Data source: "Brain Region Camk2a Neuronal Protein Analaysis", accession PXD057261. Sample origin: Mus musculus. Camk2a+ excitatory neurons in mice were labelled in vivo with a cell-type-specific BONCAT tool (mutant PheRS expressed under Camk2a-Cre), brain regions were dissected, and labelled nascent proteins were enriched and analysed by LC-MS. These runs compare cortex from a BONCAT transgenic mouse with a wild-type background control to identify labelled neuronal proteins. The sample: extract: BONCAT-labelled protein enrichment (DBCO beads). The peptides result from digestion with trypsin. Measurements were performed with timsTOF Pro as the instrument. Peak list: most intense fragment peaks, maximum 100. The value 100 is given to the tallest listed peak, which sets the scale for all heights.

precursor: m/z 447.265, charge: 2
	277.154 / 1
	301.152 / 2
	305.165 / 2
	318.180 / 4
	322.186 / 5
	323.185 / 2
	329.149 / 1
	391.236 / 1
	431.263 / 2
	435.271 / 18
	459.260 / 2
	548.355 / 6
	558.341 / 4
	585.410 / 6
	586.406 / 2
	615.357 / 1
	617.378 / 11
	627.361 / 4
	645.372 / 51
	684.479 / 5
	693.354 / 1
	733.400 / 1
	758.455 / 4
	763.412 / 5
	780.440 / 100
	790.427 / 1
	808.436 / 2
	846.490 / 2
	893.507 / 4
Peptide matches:
  LYS[Dehydrated]LLFR, 0.90
Molecular formula: C45H68N10O9; Calculated monoisotopic mass: 892.5171 Da; Share of listed intensity explained: 61%; Cleavages seen: 5 of 6; From protein: Cytochrome b-c1 complex subunit 9 (Uqcr10, Q8R1I1); Protein positions: 10-16; Observed mass: 892.515 Da; Residues the ladder does not order: F6-R7
Assigned peaks:
- 277.15: b2
- 318.18: a3
- 322.19: y2
- 431.26: a4
- 435.27: y3
- 459.26: b4
- 548.36: y4
- 617.38: y5
- 763.41: y6-NH3
- 780.44: y6